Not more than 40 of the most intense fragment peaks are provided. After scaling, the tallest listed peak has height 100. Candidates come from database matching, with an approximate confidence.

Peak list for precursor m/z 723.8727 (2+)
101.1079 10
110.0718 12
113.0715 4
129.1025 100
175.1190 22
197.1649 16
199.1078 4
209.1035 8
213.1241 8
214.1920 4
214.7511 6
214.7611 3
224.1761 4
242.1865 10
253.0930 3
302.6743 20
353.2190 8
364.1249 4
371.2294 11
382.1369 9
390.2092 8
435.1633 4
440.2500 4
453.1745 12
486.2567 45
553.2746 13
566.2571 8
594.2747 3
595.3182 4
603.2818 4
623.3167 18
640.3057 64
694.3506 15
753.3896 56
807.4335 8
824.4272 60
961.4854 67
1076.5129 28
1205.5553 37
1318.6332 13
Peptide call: KIEDHAISYTNR 99%
Chemical formula: C62H99N19O21 | Theoretical neutral mass: 1445.7263 Da | Share of listed intensity explained: 76% | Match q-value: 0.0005 | Precursor neutral mass: 1445.731 Da
Explained peaks: 101.1079 = a1 | 110.0718 = immonium H | 175.1190 = y1 | 209.1035 = int. HA | 214.1920 = a2 | 224.1761 = b2-H2O | 242.1865 = b2 | 253.0930 = int. DH | 353.2190 = b3-H2O | 364.1249 = int. EDH-H2O | 371.2294 = b3 | 382.1369 = int. EDH | 390.2092 = y3 | 453.1745 = int. EDHA | 486.2567 = b4 | 553.2746 = y4 | 594.2747 = y10-H2O^2+ | 595.3182 = a5 | 603.2818 = y10^2+ | 623.3167 = b5 | 640.3057 = y5 | 694.3506 = b6 | 753.3896 = y6 | 807.4335 = b7 | 824.4272 = y7 | 961.4854 = y8 | 1076.5129 = y9 | 1205.5553 = y10 | 1318.6332 = y11

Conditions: Conditions of this sample: organism: mouse gut metagenome; material: faeces. The protease here was trypsin. Instrument: Q Exactive HF (fragmentation by HCD).